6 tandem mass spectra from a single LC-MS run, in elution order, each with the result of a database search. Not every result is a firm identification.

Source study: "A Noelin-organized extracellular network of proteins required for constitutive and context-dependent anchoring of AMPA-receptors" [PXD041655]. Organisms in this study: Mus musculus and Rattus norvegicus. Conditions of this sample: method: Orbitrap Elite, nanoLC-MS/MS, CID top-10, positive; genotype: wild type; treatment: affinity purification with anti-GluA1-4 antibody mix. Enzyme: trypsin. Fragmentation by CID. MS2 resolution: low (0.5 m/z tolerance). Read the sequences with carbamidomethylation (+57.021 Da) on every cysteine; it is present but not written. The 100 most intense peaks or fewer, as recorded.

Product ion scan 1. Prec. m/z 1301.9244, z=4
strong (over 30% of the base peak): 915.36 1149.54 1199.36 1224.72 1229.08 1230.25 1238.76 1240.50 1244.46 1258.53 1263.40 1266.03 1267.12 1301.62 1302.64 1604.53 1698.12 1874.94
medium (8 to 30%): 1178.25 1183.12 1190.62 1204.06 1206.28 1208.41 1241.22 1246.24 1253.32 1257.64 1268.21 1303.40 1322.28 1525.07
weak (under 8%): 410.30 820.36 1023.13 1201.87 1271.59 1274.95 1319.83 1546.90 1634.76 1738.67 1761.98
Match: unknown

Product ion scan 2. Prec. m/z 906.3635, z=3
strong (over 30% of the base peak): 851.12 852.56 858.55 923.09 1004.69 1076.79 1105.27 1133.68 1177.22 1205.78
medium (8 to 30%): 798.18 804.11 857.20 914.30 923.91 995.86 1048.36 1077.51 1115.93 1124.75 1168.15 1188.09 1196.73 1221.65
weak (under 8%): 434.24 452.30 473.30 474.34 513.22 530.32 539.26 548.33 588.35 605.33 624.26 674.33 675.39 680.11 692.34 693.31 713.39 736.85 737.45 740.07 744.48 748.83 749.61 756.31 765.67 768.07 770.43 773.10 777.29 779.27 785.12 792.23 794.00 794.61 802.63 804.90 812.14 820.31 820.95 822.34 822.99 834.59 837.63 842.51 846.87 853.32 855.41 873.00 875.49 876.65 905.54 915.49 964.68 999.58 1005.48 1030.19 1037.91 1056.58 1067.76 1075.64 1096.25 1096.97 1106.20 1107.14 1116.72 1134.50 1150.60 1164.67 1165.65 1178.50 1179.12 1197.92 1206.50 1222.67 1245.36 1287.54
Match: none found

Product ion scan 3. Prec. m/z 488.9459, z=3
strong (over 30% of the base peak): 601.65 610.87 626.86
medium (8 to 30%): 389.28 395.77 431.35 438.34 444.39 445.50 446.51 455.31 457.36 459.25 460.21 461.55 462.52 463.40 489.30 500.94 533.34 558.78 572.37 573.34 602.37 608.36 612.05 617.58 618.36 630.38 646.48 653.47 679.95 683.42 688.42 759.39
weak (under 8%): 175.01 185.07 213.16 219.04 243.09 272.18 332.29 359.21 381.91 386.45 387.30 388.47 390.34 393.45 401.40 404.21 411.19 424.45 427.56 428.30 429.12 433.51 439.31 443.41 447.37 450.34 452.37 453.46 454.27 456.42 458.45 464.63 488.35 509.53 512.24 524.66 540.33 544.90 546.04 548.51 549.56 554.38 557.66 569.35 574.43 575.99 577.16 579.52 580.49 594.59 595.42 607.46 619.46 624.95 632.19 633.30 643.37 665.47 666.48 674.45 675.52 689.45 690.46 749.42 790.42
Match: none found

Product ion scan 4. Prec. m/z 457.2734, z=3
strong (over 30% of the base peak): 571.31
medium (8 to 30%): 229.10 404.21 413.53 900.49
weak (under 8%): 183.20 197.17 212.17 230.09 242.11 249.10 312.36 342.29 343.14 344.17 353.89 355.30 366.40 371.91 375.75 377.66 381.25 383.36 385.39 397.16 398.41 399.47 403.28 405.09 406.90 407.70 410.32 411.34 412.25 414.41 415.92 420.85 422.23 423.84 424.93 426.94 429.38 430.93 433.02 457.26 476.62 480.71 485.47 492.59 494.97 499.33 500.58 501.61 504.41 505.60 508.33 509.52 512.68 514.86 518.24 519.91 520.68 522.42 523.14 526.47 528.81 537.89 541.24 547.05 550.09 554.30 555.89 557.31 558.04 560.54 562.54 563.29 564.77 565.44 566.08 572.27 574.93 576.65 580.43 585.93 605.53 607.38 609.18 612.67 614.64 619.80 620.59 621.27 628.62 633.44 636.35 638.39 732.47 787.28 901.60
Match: unassigned

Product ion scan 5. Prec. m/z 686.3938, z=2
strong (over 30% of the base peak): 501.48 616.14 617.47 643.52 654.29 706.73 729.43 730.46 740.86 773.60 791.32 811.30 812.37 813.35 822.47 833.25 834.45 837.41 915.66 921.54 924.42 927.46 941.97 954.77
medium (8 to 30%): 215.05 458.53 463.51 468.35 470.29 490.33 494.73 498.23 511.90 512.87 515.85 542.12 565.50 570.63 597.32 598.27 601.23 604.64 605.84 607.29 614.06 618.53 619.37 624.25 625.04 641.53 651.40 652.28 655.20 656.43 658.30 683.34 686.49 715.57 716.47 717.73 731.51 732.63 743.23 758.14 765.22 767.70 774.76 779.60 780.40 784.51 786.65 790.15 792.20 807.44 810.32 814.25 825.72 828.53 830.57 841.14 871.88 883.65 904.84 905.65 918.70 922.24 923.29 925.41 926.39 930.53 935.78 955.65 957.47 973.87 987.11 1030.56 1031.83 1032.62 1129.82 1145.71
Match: not identified

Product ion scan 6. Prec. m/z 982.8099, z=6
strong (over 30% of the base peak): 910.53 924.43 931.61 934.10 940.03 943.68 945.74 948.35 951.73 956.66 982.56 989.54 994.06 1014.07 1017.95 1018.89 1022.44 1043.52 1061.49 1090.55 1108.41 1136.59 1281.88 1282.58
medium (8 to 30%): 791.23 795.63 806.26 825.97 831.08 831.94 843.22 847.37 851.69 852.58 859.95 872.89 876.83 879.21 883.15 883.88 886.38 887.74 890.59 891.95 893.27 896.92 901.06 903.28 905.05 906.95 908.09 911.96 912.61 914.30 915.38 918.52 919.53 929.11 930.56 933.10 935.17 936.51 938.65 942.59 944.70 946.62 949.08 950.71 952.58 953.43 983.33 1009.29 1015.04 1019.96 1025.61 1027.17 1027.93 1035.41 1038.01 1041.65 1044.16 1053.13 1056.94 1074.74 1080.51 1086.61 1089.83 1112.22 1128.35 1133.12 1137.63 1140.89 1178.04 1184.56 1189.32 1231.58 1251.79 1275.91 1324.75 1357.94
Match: unassigned